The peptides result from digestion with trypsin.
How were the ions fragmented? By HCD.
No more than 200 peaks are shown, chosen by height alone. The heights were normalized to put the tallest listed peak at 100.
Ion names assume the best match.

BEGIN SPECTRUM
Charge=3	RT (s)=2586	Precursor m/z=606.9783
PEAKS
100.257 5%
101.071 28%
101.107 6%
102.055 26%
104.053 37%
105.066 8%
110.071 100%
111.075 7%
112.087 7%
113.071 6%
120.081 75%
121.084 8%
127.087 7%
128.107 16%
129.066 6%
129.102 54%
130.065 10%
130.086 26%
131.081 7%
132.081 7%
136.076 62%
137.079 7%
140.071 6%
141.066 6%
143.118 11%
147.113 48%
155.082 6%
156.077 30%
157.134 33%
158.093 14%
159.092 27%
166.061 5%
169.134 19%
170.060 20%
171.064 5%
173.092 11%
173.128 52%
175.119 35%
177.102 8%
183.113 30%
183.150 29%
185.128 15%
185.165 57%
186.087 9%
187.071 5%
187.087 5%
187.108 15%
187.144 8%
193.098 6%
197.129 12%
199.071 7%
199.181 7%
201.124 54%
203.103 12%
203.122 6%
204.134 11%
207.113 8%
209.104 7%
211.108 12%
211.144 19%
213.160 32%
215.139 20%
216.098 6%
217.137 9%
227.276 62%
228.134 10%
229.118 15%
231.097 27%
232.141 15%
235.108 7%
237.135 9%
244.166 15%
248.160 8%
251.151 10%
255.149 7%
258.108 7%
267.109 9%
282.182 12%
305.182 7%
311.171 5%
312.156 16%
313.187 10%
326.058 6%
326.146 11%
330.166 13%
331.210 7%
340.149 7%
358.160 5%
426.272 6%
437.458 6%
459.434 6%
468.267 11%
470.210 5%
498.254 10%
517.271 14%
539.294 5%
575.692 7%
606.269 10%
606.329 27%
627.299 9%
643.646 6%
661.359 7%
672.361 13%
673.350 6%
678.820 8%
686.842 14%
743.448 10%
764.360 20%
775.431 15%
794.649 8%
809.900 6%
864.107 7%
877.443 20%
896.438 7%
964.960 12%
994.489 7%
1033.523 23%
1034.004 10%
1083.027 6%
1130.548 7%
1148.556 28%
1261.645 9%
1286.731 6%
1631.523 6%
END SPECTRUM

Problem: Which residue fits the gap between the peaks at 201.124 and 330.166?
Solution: Measured gap 129.042 versus residue mass 129.043: a match to glutamate (E).

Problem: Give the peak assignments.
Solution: 147.113 is y(1), 248.160 is y(2), 498.254 is y(4), 627.299 is y(5), 764.360 is y(6), 877.443 is y(7), 1033.523 is y(9), 517.271 is y(9)++, 1148.556 is y(10), 1261.645 is y(11), 809.900 is y(14)++, 201.124 is b(2), 330.166 is b(3), 129.102 is y(1)-H2O, 130.086 is y(1)-NH3, 159.092 is y(3)-H2O++, 1130.548 is y(10)-H2O, 686.842 is y(12)-H2O++, 183.113 is b(2)-H2O, 312.156 is b(3)-H2O, 173.128 is a(2), 340.149 is internal-EVE-H2O, 358.160 is internal-EVE, 101.107 is Imm-K, 102.055 is Imm-E, 110.071 is Imm-H, 136.076 is Imm-Y, 111.075 is Imm-H isotope, 137.079 is Imm-Y isotope

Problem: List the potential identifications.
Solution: VTEVEIDGVLHEYSTK
Match probability: 99%

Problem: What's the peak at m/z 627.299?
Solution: Ion y(5) is the peak at m/z 627.299: the last 5 residues (EYSTK), charge 1+.

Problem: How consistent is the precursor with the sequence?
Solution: The m/z calculates to 606.9755, so the error is +4.6 ppm.

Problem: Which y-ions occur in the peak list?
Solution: y1, y2, y4, y5, y6, y7, y9, y10, y11 and y14.